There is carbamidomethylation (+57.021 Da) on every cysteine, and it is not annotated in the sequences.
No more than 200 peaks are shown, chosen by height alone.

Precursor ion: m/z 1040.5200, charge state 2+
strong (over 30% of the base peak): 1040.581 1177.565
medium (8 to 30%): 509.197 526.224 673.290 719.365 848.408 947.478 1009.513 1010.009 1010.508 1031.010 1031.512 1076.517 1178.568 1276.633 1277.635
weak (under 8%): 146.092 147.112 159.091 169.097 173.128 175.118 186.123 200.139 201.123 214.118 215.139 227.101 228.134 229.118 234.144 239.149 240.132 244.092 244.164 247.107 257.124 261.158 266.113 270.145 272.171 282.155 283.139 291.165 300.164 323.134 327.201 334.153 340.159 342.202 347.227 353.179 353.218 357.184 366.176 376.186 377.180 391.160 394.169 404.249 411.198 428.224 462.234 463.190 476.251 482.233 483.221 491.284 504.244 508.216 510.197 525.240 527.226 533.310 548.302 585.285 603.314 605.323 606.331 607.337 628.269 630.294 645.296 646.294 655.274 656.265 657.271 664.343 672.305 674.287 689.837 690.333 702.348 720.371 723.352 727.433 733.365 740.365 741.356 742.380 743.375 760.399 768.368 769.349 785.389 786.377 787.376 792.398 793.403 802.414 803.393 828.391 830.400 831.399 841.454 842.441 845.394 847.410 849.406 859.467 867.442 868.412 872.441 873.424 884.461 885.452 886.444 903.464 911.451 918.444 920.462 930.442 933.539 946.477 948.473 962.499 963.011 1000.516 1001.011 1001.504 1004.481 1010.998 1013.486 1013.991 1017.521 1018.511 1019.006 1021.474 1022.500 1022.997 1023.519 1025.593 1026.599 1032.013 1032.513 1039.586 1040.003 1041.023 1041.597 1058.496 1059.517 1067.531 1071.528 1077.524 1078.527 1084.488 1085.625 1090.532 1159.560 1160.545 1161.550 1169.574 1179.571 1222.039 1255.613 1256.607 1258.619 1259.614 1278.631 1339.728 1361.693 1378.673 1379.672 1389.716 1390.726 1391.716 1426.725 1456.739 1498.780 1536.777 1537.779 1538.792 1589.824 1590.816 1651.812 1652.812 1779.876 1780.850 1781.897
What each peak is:
ion	m/z
y1	147.112
y2	234.144
y3	291.165
y4	404.249
y5	491.284
y6	548.302
y7	605.323
y8	719.365
y9	848.408
y10	947.478
y11	1076.517
y12	1177.565
y13	1276.633
y14	1389.716
y15	1536.777
y16	1651.812
y18	1779.876
b2	300.164
b3	357.184
b4	428.224
y9-18	830.400
y10-17	930.442
y12-18	1159.560
y12-17	1160.545
y13-18	1258.619
y13-17	1259.614
b2-18	282.155
b2-17	283.139
b3-17	340.159
b4-17	411.198
b5-18	525.240
b5-17	526.224
b6-18	672.305
b6-17	673.290
b7-18	785.389
b7-17	786.377
b8-18	884.461
b8-17	885.452
a2	272.171
parent-18(2+)	1031.010
internal VT-28	173.128
internal KG	186.123
internal VT	201.123
internal EV	229.118
internal EN	244.092
internal FL	261.158
internal DFL	376.186
internal GADF	391.160
b5-17 M+1	527.226
y7 M+1	606.331
y8 M+1	720.371
b7-17 M+1	787.376
y9-18 M+1	831.399
y9 M+1	849.406
y10 M+1	948.473
parent-18(2+) M+1	1031.512
parent-18(2+) M+2	1032.013
parent-18(2+) M+3	1032.513
y11 M+1	1077.524
y11 M+2	1078.527
y12-17 M+1	1161.550
y12 M+1	1178.568
y12 M+2	1179.571
y13 M+1	1277.635
y13 M+2	1278.631
y14 M+1	1390.726
y15 M+1	1537.779
y15 M+2	1538.792
y16 M+1	1652.812
Hits:
- [Carbamyl]-QKGADFLVTEVENGGSLGSK at M+1, probability 90%
PTMs: carbamylation on the N-terminus
Monoisotopic mass: 2078.0280 Da
Cleavages seen: 18 of 19
Protein: Pyruvate kinase PKM (PKM, P14618)
Taxon: Homo sapiens
Precursor neutral mass: 2079.025 Da (M+1 peak)
Residues the ladder does not order: Q1-K2

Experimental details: The sample derives from Homo sapiens. Recorded for this sample: material: glioblastoma cell line cells. Peptide fragmentation: HCD.